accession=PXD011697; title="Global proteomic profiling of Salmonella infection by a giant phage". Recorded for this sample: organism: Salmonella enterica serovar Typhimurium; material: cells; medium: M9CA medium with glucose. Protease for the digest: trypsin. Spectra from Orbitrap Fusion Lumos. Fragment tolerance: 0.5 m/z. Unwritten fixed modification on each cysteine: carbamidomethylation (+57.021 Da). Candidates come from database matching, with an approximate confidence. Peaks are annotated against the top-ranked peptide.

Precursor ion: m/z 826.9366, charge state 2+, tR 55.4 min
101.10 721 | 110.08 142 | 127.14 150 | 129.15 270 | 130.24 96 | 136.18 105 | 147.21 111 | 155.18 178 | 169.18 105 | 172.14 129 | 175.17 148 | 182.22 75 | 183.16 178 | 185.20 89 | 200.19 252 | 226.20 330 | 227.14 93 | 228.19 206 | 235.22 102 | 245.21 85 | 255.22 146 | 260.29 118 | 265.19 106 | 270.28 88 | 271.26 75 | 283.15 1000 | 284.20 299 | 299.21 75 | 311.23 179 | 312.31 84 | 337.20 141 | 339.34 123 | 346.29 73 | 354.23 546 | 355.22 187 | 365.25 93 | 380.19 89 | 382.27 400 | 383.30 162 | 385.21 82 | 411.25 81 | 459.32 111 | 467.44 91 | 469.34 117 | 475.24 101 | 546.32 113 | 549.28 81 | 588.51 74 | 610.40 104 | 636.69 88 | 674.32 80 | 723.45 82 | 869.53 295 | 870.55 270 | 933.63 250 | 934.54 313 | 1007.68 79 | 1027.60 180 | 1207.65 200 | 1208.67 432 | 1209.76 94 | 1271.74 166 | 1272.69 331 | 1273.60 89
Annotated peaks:
ion	m/z
y1	147.21
y2	260.29
y4	459.32
y5	588.51
y8	933.63
y8^2	467.44
y12	1271.74
y12^2	636.69
b2	155.18
b3	283.15
b4	382.27
y1-H2O	129.15
b3-H2O	265.19
b4-NH3	365.25
a2	127.14
a3	255.22
a4	354.23
Candidate peptides:
1. GPQVPAGLPM[Oxidation]TEAQLK: 65%
2. GPQVPAGIPM[Oxidation]TEAQLK: 30%
The sequence fits with Ile and with Leu.
Measured neutral mass: 1651.859 Da